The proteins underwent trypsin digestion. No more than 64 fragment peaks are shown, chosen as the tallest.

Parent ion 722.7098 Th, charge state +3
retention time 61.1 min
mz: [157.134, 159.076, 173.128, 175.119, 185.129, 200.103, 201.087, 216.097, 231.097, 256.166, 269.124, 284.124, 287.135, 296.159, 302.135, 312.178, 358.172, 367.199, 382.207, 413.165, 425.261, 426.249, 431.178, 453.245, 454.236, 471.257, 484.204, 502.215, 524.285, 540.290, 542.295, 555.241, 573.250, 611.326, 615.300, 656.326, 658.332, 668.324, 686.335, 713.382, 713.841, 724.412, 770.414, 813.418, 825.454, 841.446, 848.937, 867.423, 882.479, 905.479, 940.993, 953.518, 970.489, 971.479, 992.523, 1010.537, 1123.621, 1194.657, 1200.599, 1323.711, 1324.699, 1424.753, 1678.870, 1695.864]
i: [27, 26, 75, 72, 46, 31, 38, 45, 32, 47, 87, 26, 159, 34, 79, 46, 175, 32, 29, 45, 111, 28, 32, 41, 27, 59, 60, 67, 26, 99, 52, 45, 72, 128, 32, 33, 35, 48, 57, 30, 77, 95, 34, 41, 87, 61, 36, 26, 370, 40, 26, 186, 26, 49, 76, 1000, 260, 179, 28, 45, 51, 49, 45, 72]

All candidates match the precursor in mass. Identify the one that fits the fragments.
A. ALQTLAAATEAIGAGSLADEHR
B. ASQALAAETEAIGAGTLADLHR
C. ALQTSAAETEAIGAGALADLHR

Candidate B: ASQALAAETEAIGAGTLADLHR.

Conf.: 99%
Interpreted peaks: y10 1010.537, y8 882.479, y11 1123.621, y9 953.518, y12 1194.657, b4 358.172, b3 287.135, y5 611.326, y3 425.261, y4 540.290, y6 724.412, b3-H2O 269.124, y7 825.454, int. AET 302.135, y10-H2O 992.523, y1 175.119, y17 1695.864, b5 471.257, b6 542.295, y14 1424.753, int. ALA 256.166, y2 312.178, int. AL 185.129, y13 1323.711, int. SQ 216.097, b5-H2O 453.245, int. AE 201.087, int. AETE 431.178, int. ET 231.097, int. QA 200.103, int. AL-CO 157.134, b6-H2O 524.285, b2 159.076, int. AET-H2O 284.124